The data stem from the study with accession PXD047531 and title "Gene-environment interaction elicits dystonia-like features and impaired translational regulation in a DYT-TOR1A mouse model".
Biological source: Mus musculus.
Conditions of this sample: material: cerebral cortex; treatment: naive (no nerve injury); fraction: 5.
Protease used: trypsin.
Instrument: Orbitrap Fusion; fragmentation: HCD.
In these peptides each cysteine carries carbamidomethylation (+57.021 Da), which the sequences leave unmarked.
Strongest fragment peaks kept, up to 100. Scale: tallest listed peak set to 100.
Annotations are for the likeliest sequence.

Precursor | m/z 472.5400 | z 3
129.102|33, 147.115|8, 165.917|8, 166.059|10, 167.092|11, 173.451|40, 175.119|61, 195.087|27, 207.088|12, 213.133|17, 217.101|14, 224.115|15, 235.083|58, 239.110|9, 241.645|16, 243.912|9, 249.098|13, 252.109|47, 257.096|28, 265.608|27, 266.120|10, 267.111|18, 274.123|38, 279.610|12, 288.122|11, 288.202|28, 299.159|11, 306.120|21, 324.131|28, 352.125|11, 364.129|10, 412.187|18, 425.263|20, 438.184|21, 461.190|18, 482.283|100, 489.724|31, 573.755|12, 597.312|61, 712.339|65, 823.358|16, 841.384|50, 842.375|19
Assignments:
167.092 int. GH-CO
175.119 y1
195.087 int. GH
213.133 y3 2+
224.115 a2
235.083 b2-NH3
241.645 y4 2+
249.098 int. HE-H2O
252.109 b2
267.111 int. HE
279.610 b5-NH3 2+
288.122 b5 2+
288.202 y2
299.159 y5 2+
306.120 int. HEG-H2O
324.131 int. HEG
364.129 b3-NH3
412.187 y7-H2O 2+
425.263 y3
461.190 int. HEGH
482.283 y4
489.724 y8 2+
573.755 y10-H2O 2+
597.312 y5
712.339 y6
823.358 y7-H2O
841.384 y7
Top candidate: NHEGHEDDGHIR (high)
Molecular formula: C56H82N22O22; Monoisotopic mass: 1414.5974 Da; Error: +0.5 ppm; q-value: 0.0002; From protein: E3 ubiquitin-protein ligase CHIP (Stub1, Q9WUD1); Protein positions: 184-195; Species: Mus musculus; Residues the ladder does not order: N1-H2, E3-G4